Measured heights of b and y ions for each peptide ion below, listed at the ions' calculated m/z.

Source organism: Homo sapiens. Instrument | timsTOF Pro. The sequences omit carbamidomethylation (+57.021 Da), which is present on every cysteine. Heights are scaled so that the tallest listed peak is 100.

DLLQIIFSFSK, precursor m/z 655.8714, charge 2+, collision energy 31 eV
229.1183	50% [b2];
234.1448	66% [y2];
342.2024	100% [b3];
381.2133	51% [y3];
468.2453	27% [y4];
470.2609	44% [b4];
583.3450	29% [b5];
615.3137	28% [y5];
696.4291	52% [b6];
728.3978	74% [y6];
841.4818	30% [y7];
969.5404	71% [y8];
1082.6245	22% [y9]

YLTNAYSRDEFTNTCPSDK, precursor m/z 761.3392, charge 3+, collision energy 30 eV
262.1397	80% [y2];
277.1547	53% [b2];
378.2024	32% [b3];
446.2245	40% [y4];
461.7004	43% [y8(2+)];
492.2453	32% [b4];
535.2346	38% [y9(2+)];
563.2824	22% [b5];
606.2552	47% [y5];
707.3029	47% [y6];
726.3457	19% [b6];
731.3359	52% [b12(2+)];
778.8359	55% [y13(2+)];
813.3777	23% [b7];
821.3458	63% [y7];
860.3676	100% [y14(2+)];
895.8862	38% [y15(2+)];
922.3935	54% [y8];
952.9076	84% [y16(2+)];
967.4229	25% [b16(2+)];
1003.4315	76% [y17(2+)];
1059.9735	43% [y18(2+)];
1360.6168	49% [b11]

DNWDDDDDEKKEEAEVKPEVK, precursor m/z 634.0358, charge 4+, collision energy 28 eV
230.0771	95% [b2];
246.1812	86% [y2];
350.2236	66% [y6(2+)];
375.2238	55% [y3];
416.1565	70% [b3];
450.2635	100% [y8(2+)];
472.2766	39% [y4];
531.1834	31% [b4];
600.3715	30% [y5];
643.3535	53% [y11(2+)];
699.4399	31% [y6];
707.4010	88% [y12(2+)];
828.4825	88% [y7];
886.9493	57% [y15(2+)];
899.5197	20% [y8];
944.4627	40% [y16(2+)];
1001.9762	70% [y17(2+)];
1028.5623	28% [y9];
1031.4296	39% [b17(2+)];
1059.4896	63% [y18(2+)];
1079.9561	47% [b18(2+)];
1157.6049	86% [y10]

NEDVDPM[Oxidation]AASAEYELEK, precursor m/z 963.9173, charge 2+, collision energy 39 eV
359.1198	97% [b3];
389.2395	61% [y3];
458.1881	74% [b4];
518.2820	80% [y4];
573.2151	100% [b5];
810.3880	80% [y6];
817.3033	37% [b7];
888.3404	10% [b8];
968.4571	73% [y8];
1039.4943	55% [y9];
1110.5314	23% [y10]

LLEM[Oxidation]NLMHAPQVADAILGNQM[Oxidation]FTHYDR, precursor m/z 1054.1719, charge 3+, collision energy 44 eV
290.1459	24% [y2];
493.2134	53% [y7(2+)];
503.2534	71% [b4];
557.2427	48% [y8(2+)];
590.2681	36% [y4];
617.2963	24% [b5];
647.8177	100% [b11(2+)];
691.3158	54% [y5];
755.8590	62% [y12(2+)];
790.3840	85% [b14(2+)];
791.3776	63% [y13(2+)];
825.9025	64% [b15(2+)];
848.8911	6% [y14(2+)];
861.4209	24% [b7];
882.4446	59% [b16(2+)];
967.4974	62% [b18(2+)];
985.4196	32% [y7];
1024.5188	39% [b19(2+)];
1069.5168	27% [b9];
1150.5475	60% [y20(2+)];
1397.6267	38% [y11]

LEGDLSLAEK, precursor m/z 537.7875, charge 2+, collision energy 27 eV
243.1339	59% [b2];
547.3086	27% [y5];
660.3926	100% [y6];
799.4196	71% [b8];
832.4411	77% [y8];
928.4622	71% [b9];
961.4836	77% [y9]

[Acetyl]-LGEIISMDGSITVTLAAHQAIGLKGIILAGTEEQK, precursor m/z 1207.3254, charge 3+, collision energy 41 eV
438.2271	72% [y8(2+)];
762.3629	61% [y7];
875.4469	90% [y8];
1082.5696	100% [b21(2+)];
1131.6444	54% [y22(2+)];
1399.8156	95% [y13]

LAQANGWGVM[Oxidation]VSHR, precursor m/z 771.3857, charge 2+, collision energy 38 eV
312.1779	15% [y2];
313.1870	59% [b3];
384.2242	29% [b4];
399.2099	34% [y3];
498.2671	19% [b5];
498.2783	60% [y4];
555.2885	43% [b6];
645.3137	23% [y5];
741.3679	17% [b7];
744.3821	30% [y6];
798.3893	18% [b8];
801.4036	100% [y7];
897.4577	20% [b9];
987.4829	40% [y8];
1044.4932	32% [b10];
1044.5044	54% [y9];
1143.5615	16% [b11];
1158.5472	14% [y10];
1229.5844	27% [y11];
1230.5936	13% [b12];
1357.6429	29% [y12];
1428.6801	11% [y13]

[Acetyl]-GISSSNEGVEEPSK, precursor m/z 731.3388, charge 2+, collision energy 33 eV
460.2402	100% [y4];
717.3050	55% [b7];
1002.4374	71% [b10];
1131.4800	50% [b11];
1315.5648	63% [b13]

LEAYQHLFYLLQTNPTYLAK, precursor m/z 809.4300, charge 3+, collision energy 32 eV
218.1499	51% [y2];
243.1339	21% [b2];
314.1711	31% [b3];
331.2340	23% [y3];
346.7025	34% [y6(2+)];
454.2478	14% [y8(2+)];
477.2344	17% [b4];
494.2973	25% [y4];
501.7558	30% [b8(2+)];
518.2771	21% [y9(2+)];
574.8192	27% [y10(2+)];
583.2875	30% [b9(2+)];
595.3450	35% [y5];
605.2930	16% [b5];
631.3611	49% [y11(2+)];
639.8295	76% [b10(2+)];
692.3978	72% [y6];
696.3715	26% [b11(2+)];
712.8928	23% [y12(2+)];
742.3519	19% [b6];
760.4008	61% [b12(2+)];
786.4271	22% [y13(2+)];
806.4407	33% [y7];
810.9247	16% [b13(2+)];
855.4359	22% [b7];
867.9461	14% [b14(2+)];
907.4883	100% [y8];
916.4725	19% [b15(2+)];
966.9963	18% [b16(2+)];
1002.5043	21% [b8];
1035.5470	35% [y9];
1048.5281	17% [b17(2+)];
1057.0594	13% [y17(2+)];
1092.5780	13% [y18(2+)];
1105.0701	27% [b18(2+)];
1148.6310	18% [y10];
1157.0994	17% [y19(2+)];
1165.5676	21% [b9];
1261.7151	19% [y11];
1278.6517	8% [b10];
1391.7358	10% [b11];
1424.7784	2% [y12]